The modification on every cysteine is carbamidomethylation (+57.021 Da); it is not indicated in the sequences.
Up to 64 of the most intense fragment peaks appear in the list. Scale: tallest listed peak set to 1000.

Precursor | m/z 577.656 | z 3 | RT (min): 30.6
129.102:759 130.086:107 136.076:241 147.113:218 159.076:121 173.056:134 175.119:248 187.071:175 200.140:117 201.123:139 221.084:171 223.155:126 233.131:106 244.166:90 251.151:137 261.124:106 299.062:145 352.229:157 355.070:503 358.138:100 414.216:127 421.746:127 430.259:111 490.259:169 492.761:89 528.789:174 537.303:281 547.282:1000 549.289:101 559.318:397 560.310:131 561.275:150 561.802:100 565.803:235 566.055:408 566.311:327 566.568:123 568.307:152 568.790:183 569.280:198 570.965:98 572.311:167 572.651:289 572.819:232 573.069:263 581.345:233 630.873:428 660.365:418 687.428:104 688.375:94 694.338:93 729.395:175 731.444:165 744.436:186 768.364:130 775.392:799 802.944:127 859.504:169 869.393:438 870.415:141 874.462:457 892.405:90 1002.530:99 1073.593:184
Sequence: DGANIVIAAKTAQPHPK
ID confidence: 0.90
Other candidates: n/a
Modified residues: none; Formula: C76H127N23O23; Theoretical neutral mass: 1729.9475 Da; Backbone bonds with an ion: 7 of 16; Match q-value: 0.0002; Protein match: Hydroxysteroid dehydrogenase-like protein 2 (HSDL2, Q6YN16); Protein positions: 33-49; Species: Homo sapiens; Order taken from the database: D1-G2, I7-H15
Annotated peaks:
129.102: y1-H2O
630.873: y12 2+
581.345: y11 2+
572.819: y11-NH3 2+
147.113: y1
744.436: y14 2+
173.056: b2
130.086: y1-NH3
687.428: y13 2+
358.138: b4
244.166: y2
Likely co-fragmented peptide: KTKPYIQVDIGGGQTK [z=3] - y6 547.282, y7 660.365, b6 731.444, y8 775.392, b7 859.504, y9 874.462, y10 1002.530

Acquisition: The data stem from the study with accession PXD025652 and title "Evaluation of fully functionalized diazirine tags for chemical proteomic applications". The analysed material came from Homo sapiens. The digest was prepared with trypsin. Instrument = Orbitrap Fusion Lumos; fragmentation = HCD.